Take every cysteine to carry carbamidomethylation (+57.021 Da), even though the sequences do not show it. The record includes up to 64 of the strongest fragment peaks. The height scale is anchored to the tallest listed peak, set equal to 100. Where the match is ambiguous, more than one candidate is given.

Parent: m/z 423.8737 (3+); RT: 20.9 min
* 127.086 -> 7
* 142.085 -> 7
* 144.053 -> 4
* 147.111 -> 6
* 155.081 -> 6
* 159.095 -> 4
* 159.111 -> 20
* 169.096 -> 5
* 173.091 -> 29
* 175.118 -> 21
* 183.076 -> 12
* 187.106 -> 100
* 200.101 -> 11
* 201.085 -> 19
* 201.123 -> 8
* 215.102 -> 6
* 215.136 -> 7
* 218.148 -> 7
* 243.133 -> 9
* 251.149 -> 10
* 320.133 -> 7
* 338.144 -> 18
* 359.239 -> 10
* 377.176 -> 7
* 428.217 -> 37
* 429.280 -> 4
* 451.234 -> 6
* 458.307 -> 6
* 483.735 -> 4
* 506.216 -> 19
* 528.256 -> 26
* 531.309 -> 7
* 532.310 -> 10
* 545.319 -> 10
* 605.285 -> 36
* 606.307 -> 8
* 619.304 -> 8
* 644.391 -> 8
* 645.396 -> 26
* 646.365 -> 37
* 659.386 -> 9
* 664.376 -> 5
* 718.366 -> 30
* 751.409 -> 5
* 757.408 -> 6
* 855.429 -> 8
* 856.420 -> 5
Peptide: DVAEHLVESDR
ID confidence: 0.99
Other possibilities: none in contention
Chemical formula: C52H84N16O21
Calculated mass: 1268.5997 Da
Mass error: -0.3 ppm
Explained intensity: 59%
Cleavages seen: 7 of 10
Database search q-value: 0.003
Order not fixed by the main ion series: D1-V2, A3-E4, S9-D10
Peak annotations: 175.118 (y1); 377.176 (y3); 506.216 (y4); 605.285 (y5); 718.366 (y6); 855.429 (y7); 428.217 (y7++); 528.256 (y9++); 215.102 (b2); 483.735 (y8-H2O++); 187.106 (a2); 173.091 (internal AE-CO); 183.076 (internal AE-H2O); 201.085 (internal AE); 251.149 (internal HL); 320.133 (internal AEH-H2O); 338.144 (internal AEH)

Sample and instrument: The proteins were cleaved with trypsin. MS2 spectra: HCD, acquired on Orbitrap Exploris 480.